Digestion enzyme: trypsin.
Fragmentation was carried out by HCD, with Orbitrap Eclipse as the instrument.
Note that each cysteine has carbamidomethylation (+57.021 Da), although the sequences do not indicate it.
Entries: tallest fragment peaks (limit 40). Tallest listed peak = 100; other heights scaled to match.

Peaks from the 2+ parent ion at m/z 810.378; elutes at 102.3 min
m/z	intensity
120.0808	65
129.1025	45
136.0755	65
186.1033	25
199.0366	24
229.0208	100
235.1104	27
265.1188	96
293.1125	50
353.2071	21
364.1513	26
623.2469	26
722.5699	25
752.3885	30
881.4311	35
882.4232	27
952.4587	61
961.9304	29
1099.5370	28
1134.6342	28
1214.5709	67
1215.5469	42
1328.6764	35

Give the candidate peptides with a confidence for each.
- EYLDFAEFEDTLK, probability 0.99

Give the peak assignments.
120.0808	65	imm(F)
129.1025	45	y1-H2O
136.0755	65	imm(Y)
186.1033	25	?
199.0366	24	?
229.0208	100	?
235.1104	27	?
265.1188	96	a2
293.1125	50	b2
353.2071	21	?
364.1513	26	?
623.2469	26	?
722.5699	25	?
752.3885	30	y6
881.4311	35	y7
882.4232	27	?
952.4587	61	y8
961.9304	29	?
1099.5370	28	y9
1134.6342	28	?
1214.5709	67	y10
1215.5469	42	?
1328.6764	35	?

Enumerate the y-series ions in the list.
y6, y7, y8, y9 and y10.

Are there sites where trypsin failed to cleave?
The peptide contains none.

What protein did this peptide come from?
LisH domain-containing protein ARMC9 (ARMC9, Q7Z3E5), residues 17 to 29.

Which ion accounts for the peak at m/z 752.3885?
Identity of m/z 752.3885: y6 - the last 6 residues (FEDTLK), charge 1+.